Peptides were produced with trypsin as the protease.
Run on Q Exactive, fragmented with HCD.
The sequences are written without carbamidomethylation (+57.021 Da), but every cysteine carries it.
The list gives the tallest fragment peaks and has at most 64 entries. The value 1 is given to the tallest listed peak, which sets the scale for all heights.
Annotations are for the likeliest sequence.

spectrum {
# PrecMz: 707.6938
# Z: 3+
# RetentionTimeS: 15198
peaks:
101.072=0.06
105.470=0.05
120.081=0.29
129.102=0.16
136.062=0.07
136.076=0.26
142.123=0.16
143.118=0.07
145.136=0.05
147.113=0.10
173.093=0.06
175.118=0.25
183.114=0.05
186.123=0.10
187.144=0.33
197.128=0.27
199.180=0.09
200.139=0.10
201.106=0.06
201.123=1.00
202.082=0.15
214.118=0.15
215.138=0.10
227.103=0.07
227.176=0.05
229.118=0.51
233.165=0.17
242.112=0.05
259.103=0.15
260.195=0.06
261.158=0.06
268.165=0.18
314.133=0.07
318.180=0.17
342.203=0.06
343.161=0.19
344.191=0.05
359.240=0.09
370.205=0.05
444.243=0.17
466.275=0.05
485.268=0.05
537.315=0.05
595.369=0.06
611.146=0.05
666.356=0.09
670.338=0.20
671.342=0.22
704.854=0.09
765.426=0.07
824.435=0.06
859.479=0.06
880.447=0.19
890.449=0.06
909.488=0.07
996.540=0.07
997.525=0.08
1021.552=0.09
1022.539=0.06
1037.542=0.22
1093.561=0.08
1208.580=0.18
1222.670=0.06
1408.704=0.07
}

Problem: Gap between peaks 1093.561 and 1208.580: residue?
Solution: A residue mass of 115.027, that of aspartate (D), matches the observed gap of 115.019.

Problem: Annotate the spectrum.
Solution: 175.118 (y1), 466.275 (y3), 537.315 (y4), 666.356 (y5), 765.426 (y6), 880.447 (y7), 1093.561 (y9), 1208.580 (y10), 1408.704 (y12), 704.854 (y12(2+)), 890.449 (y16(2+)), 229.118 (b2), 342.203 (b3), 201.123 (a2), 259.103 (GSN internal), 343.161 (LDN internal), 136.076 (imm Y)

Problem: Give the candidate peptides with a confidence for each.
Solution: DLIGSNISLDNVDVEAYKR (confidence 0.90)
Probably co-isolated: LFGVNVIPEPEAK [z=2] - 147.113 (y1), 261.158 (b2), 318.180 (b3), 444.243 (y4), 670.338 (y6), 996.540 (y9)